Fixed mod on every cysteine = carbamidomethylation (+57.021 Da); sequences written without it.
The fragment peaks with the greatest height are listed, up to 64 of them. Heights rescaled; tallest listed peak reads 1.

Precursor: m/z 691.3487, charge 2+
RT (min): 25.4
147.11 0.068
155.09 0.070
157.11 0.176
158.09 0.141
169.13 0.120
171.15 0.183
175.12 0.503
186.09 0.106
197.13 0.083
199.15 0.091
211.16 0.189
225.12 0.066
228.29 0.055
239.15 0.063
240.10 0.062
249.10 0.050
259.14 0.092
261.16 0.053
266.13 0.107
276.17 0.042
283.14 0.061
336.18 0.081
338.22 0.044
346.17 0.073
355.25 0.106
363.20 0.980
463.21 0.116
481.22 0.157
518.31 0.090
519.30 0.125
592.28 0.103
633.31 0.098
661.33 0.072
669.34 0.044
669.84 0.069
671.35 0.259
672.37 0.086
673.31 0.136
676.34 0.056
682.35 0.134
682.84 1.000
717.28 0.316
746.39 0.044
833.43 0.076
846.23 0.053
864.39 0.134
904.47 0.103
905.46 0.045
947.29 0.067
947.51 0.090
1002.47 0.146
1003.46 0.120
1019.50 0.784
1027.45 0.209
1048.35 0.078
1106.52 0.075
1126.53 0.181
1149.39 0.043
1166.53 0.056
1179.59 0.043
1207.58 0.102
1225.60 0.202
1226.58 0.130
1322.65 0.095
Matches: {"RVVYGGNSADSTR": 0.99}
Molecular formula: C56H92N20O21 | Calculated monoisotopic mass: 1380.6746 Da | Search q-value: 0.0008 | Measured neutral mass: 1380.683 Da
Annotated peaks: 175.12 y1 | 276.17 y2 | 363.20 y3 | 864.39 y9 | 1027.45 y10 | 1126.53 y11 | 1225.60 y12 | 355.25 b3 | 518.31 b4 | 833.43 b8 | 904.47 b9 | 1019.50 b10 | 1106.52 b11 | 1207.58 b12 | 157.11 y1-18 | 158.09 y1-17 | 259.14 y2-17 | 346.17 y3-17 | 239.15 b2-17 | 338.22 b3-17 | 1002.47 b10-17 | 1179.59 a12 | 682.35 precursor-18^2 | 682.84 precursor-17^2 | 171.15 VV-28 internal | 199.15 VV internal

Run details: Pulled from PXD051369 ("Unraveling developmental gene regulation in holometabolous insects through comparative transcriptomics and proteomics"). Derived from Bombyx mori. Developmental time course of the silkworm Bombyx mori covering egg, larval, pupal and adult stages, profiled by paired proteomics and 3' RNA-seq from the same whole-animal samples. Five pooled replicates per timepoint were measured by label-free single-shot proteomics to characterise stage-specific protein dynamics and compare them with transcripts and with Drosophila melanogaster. Conditions of this sample: material: whole animal; time: egg, freshly laid (white); stage: egg. Protease for the digest: trypsin. Instrument = Orbitrap Exploris 480; fragmentation = HCD.